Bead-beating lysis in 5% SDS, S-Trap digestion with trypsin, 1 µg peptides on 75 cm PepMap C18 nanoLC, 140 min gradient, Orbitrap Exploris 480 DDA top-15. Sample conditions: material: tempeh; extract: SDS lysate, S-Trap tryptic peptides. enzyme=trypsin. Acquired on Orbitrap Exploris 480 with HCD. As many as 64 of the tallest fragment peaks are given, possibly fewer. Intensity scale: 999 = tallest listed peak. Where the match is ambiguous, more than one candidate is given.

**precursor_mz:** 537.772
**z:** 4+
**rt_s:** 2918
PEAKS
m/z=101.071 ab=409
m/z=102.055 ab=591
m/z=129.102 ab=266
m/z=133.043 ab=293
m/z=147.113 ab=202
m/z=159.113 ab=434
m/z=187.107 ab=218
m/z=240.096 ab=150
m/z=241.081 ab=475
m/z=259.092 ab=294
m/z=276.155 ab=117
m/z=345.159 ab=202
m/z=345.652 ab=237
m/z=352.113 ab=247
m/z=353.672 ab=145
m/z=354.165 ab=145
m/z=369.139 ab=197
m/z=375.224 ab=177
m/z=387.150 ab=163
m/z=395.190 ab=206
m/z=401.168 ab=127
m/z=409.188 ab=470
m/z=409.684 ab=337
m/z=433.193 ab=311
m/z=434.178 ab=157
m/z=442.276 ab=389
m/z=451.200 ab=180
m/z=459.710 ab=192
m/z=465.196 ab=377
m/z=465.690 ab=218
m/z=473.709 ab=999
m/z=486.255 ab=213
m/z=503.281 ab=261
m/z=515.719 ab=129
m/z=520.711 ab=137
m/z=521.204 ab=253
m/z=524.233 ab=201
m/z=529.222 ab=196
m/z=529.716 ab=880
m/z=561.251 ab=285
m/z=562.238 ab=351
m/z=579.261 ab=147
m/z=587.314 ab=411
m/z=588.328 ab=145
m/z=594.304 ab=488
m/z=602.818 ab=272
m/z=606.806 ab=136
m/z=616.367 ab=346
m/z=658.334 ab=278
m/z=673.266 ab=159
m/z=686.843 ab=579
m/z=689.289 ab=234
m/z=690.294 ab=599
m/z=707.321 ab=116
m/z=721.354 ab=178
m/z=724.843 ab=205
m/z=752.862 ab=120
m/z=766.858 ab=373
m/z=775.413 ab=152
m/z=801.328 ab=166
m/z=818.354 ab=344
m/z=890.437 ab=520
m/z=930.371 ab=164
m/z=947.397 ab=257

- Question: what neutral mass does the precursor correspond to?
  That works out to 2147.059 Da: (m/z − 1.00728) × 4.

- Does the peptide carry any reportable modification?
  Yes, the following: carbamidomethylation on C13.

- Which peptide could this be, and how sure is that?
  TRTDLLSREDQGC(+57.02)IQVEK (99%)

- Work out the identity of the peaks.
  imm Q	101.07
imm E	102.06
y1-H2O+	129.10
imm C(cam)	133.04
y1+	147.11
y2+	276.16
y3+	375.22
y4-NH3+	486.26
y4+	503.28
b5+	587.31
b10++	594.30
y5+	616.37
b11++	658.33
b12++	686.84
y12++	724.84
b13++	766.86